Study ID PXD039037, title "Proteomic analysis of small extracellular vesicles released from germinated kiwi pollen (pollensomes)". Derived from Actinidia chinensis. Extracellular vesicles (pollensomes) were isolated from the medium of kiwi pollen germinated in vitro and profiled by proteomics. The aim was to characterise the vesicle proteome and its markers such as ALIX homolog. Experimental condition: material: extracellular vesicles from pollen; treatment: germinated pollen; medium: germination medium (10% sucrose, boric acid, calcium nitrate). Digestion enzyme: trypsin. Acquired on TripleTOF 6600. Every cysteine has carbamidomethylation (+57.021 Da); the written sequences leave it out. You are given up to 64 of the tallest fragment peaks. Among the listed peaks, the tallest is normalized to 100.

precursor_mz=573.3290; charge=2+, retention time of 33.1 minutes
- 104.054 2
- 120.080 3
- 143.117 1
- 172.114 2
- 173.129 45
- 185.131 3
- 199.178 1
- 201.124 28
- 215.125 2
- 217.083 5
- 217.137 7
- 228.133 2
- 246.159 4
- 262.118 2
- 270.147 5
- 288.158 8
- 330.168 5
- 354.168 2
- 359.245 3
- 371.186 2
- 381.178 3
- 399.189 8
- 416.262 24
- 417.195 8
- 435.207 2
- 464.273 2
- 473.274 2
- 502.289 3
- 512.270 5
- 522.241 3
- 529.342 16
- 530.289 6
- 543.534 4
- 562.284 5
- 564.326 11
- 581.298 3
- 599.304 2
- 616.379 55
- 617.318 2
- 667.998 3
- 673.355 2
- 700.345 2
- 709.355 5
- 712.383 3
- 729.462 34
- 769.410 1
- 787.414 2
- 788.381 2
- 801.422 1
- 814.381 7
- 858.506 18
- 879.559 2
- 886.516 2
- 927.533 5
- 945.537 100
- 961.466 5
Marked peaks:
945.537,y9
616.379,y6
173.129,a2
729.462,y7
201.124,b2
416.262,y4
858.506,y8
529.342,y5
564.326,prec-H2O²⁺
288.158,b3
417.195,b4
399.189,b4-H2O
530.289,b5
512.270,b5-H2O
270.147,b3-H2O
217.083,internal SE
330.168,internal LSE
927.533,y9-H2O
246.159,y2
502.289,a5
359.245,y3
712.383,b7-H2O
185.131,internal LA
599.304,b6-H2O
617.318,b6
787.414,b8
464.273,y9-H2O²⁺
473.274,y9²⁺
769.410,b8-H2O
First choice: SLSELSIGLAR (confidence 0.99)
Chemical formula: C49H88N14O17
Intensity explained: 84%
Bonds covered: 8 of 10
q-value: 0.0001
Precursor neutral mass: 1144.643 Da